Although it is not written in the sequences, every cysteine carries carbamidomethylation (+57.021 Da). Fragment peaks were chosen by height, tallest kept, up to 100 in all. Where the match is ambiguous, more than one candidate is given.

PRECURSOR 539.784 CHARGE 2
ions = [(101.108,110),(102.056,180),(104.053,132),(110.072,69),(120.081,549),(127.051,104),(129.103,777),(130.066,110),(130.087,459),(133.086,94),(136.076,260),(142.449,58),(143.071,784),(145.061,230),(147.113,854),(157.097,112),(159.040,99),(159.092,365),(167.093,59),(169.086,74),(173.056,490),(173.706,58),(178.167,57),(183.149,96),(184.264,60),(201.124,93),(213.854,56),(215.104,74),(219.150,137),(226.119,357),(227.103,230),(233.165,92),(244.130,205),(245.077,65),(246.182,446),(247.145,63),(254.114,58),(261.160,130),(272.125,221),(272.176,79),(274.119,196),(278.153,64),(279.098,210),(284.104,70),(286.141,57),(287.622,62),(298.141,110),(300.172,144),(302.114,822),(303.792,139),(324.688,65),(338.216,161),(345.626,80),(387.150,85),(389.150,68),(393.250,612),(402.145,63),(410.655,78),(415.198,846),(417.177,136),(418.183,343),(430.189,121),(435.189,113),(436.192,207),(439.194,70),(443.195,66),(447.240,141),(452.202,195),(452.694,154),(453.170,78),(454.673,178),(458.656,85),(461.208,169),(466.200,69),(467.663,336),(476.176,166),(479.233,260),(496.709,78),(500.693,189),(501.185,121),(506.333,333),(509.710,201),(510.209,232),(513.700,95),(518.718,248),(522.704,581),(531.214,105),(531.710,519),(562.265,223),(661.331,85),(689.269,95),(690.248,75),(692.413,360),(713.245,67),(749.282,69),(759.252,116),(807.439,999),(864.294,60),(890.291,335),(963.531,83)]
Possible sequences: {"DGVDWLFVK": "near certain"}
Mods: none
Molecular formula: C52H75N11O14
Theoretical neutral mass: 1077.5495 Da
Backbone bonds with an ion: 8 of 8
Protein match: 5'-nucleotidase (LOC116302708, A0A6P8IMA7)
Location: 177-185
Neutral mass: 1077.553 Da
Fragment annotation:
- y1, 147.11
- y2, 246.18
- y3, 393.25
- y4, 506.33
- y5, 692.41
- y6, 807.44
- y8, 963.53
- b2, 173.06
- b3, 272.13
- b4, 387.15
- y1-H2O, 129.10
- y1-NH3, 130.09
- b3-H2O, 254.11
- a2, 145.06
- a3, 244.13
- DWL internal, 415.20
- WLF internal, 447.24
- DWLF internal, 562.27
- K immonium, 101.11
- F immonium, 120.08
- W immonium, 159.09

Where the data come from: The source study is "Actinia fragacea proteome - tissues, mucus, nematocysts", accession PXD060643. The sample material stems from Actinia fragacea. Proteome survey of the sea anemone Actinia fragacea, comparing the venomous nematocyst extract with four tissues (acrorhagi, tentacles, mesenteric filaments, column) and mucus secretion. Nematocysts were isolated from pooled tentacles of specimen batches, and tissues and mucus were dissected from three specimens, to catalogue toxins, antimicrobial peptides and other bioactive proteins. Recorded for this sample: extract: SDT buffer protein extract, trypsin digest. Digestion: trypsin. Spectra from Q Exactive HF, fragmentation method HCD.